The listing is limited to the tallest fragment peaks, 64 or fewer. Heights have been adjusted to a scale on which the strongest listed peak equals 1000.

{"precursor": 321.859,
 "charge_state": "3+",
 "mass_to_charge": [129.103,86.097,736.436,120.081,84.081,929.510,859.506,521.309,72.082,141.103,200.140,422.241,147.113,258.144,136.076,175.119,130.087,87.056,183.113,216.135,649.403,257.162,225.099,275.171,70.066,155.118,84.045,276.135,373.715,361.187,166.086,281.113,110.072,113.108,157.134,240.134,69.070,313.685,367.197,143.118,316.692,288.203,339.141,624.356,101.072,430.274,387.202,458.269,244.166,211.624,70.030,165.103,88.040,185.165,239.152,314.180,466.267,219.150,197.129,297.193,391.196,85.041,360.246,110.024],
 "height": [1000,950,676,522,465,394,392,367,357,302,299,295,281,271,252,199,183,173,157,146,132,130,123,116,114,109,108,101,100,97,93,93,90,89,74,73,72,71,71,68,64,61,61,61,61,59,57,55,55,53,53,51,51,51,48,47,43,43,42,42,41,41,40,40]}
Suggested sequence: NLSKVFQK
Match probability: 99%
Also possible: none in contention
Calculated monoisotopic mass: 962.5549 Da | From protein: Biotin carboxylase (SMACR_09567, A0A8S8ZG96) | Precursor neutral mass: 962.555 Da
Assigned peaks:
147.113 y1
275.171 y2
422.241 y3
211.624 y3^2+
521.309 y4
649.403 y5
736.436 y6
129.103 y1-H2O
130.087 y1-NH3
257.162 y2-H2O
258.144 y2-NH3
316.692 y5-NH3^2+
87.056 a1
200.140 a2
216.135 int. SK
276.135 int. FQ
72.082 immonium V
84.045 immonium Q-NH3
84.081 immonium K-NH3
86.097 immonium L/I
101.072 immonium Q
120.081 immonium F

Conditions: Sample source (organism): Sordaria macrospora. Sample conditions: material: mycelium; medium: Sordaria Westergaard's medium with 50 nM biotin and 40 mg/L arginine; time: 4 days growth; treatment: biotin boost 10 µM, 30 min; extract: biotin affinity purification (Strep-Tactin). Proteins were subjected to digestion with trypsin. Tandem mass spectra were obtained on Q Exactive HF. Peaks come from MaxQuant's processed lists, in which most multiply charged fragments are given as 1+.